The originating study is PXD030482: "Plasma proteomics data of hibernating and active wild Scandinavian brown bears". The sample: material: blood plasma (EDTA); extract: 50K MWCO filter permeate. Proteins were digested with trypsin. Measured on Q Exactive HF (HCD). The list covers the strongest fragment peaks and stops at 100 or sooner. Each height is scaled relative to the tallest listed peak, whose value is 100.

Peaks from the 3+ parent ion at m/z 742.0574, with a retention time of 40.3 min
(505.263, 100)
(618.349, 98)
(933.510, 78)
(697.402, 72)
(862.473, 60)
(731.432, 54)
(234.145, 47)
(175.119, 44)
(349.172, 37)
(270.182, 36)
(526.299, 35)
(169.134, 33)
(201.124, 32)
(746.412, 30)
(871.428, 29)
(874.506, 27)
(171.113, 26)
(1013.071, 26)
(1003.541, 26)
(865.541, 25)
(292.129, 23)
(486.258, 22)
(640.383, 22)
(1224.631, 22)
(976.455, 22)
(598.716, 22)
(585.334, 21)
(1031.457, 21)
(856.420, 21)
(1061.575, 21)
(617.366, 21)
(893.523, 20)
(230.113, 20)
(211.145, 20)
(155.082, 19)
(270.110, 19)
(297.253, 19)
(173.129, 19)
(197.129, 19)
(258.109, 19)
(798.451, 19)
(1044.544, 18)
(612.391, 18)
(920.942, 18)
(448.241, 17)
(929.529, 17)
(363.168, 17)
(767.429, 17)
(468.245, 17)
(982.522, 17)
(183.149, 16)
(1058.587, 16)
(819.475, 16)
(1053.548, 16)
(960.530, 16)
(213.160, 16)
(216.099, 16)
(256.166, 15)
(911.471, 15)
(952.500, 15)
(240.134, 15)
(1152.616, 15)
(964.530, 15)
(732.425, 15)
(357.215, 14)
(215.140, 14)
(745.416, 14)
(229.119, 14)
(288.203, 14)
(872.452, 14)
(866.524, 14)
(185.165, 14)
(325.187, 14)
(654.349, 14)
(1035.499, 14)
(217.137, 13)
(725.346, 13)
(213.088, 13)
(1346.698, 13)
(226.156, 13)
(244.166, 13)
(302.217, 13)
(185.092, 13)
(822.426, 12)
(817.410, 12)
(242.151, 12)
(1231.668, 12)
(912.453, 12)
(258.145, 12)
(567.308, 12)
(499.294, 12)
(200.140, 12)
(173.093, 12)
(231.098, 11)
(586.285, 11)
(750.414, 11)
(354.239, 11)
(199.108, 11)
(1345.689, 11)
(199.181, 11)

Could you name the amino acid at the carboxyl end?
Lysine, K.

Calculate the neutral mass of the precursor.
Subtract 1.00728 from the m/z and multiply the result by 3: 2223.150 Da.

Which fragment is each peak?
y2+ +SK (234.145), y3+ +D (349.172), y4+ +V (448.241), y5+ +G (505.263), y6+ +L (618.349), y7+ +I (731.432), y8+ +M (862.473), y9+ +A (933.510), y10+ +Q (1061.575), y11+ +Y (1224.631), b3+ +AAL (256.166), b4+ +T (357.215), b5+ +E (486.258), y10-NH3+ (1044.544), b5-H2O+ (468.245), b7-H2O+ (654.349), b8-H2O+ (767.429), b11-H2O+ (982.522), internal GSA (216.099), internal SLG-H2O (240.134), internal SLG (258.145), internal LGV (270.182), internal AYQ (363.168)

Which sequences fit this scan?
AALTEVSLGSAYQAMILGVDSK (confident)

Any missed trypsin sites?
No missed sites.

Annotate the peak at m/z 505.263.
m/z 505.263 is assigned as y5+, that is, the last 5 residues (GVDSK), charge 1+.

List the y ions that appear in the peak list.
y2, y3, y4, y5, y6, y7, y8, y9, y10 and y11.

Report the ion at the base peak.
The peak at m/z 505.263 belongs to y5+, i.e. the last 5 residues (GVDSK), charge 1+.